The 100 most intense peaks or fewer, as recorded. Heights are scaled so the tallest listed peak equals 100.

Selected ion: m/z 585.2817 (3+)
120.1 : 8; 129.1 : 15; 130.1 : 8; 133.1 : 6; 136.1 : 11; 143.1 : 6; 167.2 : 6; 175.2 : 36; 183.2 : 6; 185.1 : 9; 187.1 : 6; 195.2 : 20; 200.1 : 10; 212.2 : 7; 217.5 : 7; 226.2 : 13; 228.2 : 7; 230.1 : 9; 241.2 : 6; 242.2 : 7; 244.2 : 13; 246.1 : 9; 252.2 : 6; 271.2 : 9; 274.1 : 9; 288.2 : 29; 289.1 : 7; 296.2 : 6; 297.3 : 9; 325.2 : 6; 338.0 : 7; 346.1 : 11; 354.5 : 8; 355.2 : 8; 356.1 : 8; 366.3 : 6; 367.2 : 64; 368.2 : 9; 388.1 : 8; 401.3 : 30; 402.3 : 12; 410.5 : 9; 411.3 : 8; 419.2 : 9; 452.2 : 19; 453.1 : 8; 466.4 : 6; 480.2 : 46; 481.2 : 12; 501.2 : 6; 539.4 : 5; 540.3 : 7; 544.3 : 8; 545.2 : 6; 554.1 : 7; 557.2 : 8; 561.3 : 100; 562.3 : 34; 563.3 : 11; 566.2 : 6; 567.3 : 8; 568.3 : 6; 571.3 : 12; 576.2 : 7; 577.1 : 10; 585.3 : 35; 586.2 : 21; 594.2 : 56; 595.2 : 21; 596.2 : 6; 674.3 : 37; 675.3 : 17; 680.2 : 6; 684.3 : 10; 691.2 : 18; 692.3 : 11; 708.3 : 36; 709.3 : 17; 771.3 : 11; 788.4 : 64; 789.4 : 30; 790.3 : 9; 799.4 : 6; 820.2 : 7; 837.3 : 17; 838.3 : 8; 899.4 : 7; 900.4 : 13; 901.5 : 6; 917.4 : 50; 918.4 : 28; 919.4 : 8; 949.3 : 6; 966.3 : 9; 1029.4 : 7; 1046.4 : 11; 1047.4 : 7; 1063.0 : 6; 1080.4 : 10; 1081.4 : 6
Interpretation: HGGDLNNEENIC(cam)ILR - 0.99
Formula: C71H116N24O26S | Theoretical neutral mass: 1752.8213 Da | Matched intensity: 63% | Measured neutral mass: 1752.823 Da
Peak assignments: 167.2 is a2, 175.2 is y1, 195.2 is b2, 252.2 is b3, 288.2 is y2, 367.2 is b4, 368.2 is b4 isotope, 401.3 is y3, 402.3 is y3 isotope, 419.2 is b8(2+), 452.2 is a5, 480.2 is b5, 481.2 is b5 isotope, 544.3 is y4-NH3, 561.3 is y4, 562.3 is y4 isotope, 576.2 is b6-H2O, 594.2 is b6, 595.2 is b6 isotope, 674.3 is y5, 675.3 is y5 isotope, 708.3 is b7, 709.3 is b7 isotope, 771.3 is y13-H2O(2+) or y6-NH3, 788.4 is y6, 789.4 is y6 isotope, 837.3 is b8, 838.3 is b8 isotope, 899.4 is y7-H2O, 900.4 is y7-NH3, 901.5 is y7-NH3 isotope, 917.4 is y7, 918.4 is y7 isotope, 966.3 is b9, 1046.4 is y8, 1047.4 is y8 isotope, 1080.4 is b10, 1081.4 is b10 isotope

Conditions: Derived from Plasmodium berghei anka. Sample details: strain: ANKA. Fragment masses are of low resolution, good to about 0.5 m/z.